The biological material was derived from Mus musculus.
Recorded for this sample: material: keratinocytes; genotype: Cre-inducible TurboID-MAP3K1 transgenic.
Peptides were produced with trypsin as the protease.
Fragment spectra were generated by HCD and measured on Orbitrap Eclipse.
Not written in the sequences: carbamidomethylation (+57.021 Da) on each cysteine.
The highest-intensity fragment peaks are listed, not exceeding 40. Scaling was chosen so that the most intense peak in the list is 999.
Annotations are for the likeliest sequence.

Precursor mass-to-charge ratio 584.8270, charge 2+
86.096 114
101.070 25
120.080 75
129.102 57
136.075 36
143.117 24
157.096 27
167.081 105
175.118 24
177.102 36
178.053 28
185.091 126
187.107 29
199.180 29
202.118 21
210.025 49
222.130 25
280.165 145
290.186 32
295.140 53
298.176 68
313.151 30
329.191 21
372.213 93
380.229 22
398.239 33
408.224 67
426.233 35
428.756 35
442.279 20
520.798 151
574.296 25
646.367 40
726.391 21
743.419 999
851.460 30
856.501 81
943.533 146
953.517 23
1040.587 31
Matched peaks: imm L/I 86.096 | a2 101.070 | imm F 120.080 | internal-PS-CO 157.096 | internal-PS-H2O 167.081 | y1 175.118 | internal-PS 185.091 | internal-PSL-H2O 280.165 | b4-H2O 295.140 | internal-PSL 298.176 | b4 313.151 | y3 329.191 | y7++ 372.213 | a5 398.239 | b5-H2O 408.224 | b5 426.233 | y8++ 428.756 | y4 442.279 | y10++ 520.798 | y6 646.367 | y7-NH3 726.391 | y7 743.419 | y8 856.501 | y9 943.533 | y10 1040.587
Proposed sequence: GAPSLPGFLGPR (prob. 0.99)
Modifications: none | Chemical formula: C54H85N15O14 | Precursor error: -0.5 ppm | Intensity explained: 85% | Cleavages seen: 8 of 11 | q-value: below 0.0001 | Protein: Leucine zipper putative tumor suppressor 2 (Lzts2, Q91YU6) | Location: 157-168